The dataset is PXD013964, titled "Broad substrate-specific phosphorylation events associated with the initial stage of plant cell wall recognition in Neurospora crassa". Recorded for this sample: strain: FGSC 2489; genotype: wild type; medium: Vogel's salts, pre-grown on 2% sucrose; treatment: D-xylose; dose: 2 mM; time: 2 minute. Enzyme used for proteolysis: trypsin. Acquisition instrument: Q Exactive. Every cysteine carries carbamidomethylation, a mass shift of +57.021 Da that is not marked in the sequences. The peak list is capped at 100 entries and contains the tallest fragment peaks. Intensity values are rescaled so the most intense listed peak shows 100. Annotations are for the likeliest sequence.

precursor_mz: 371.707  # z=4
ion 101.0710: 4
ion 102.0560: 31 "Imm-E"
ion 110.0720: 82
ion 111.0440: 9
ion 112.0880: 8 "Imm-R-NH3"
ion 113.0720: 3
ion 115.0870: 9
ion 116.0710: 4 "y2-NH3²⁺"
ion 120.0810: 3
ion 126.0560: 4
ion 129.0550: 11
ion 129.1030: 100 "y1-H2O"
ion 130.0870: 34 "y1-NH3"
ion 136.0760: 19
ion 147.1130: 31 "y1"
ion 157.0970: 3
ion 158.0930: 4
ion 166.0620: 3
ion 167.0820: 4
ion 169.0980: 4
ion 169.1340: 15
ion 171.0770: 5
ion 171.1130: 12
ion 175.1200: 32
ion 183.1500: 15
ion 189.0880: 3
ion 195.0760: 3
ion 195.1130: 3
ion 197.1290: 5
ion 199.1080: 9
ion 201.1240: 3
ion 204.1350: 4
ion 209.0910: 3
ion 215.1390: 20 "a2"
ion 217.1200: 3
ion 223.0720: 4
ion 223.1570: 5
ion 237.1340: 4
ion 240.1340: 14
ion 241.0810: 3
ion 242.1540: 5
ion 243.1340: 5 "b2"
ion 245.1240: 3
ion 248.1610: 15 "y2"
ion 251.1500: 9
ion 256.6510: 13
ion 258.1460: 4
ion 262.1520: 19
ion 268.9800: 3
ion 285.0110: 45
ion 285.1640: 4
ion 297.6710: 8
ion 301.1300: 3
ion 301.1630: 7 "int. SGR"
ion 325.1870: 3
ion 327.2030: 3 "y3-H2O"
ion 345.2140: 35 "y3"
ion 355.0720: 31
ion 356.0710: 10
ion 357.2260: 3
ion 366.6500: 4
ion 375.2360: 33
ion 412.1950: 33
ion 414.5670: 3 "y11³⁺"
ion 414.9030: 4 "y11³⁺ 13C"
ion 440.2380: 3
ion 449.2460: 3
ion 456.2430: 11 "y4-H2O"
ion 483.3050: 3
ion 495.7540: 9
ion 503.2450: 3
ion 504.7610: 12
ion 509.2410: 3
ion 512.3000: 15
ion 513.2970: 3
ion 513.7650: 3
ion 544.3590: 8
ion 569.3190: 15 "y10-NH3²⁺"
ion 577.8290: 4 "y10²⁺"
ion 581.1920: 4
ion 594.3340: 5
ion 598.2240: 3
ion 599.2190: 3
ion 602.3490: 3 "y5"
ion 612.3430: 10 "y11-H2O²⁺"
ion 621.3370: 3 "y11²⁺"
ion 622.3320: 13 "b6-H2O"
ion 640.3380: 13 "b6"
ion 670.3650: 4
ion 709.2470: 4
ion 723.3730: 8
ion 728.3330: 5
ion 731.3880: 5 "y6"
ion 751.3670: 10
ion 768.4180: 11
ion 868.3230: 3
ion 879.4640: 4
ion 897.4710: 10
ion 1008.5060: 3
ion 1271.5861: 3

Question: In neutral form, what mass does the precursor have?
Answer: From (m/z − 1.00728) × 4 we get 1482.799 Da.

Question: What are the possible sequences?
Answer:
* IESGRPIEKEPTK, probability 0.99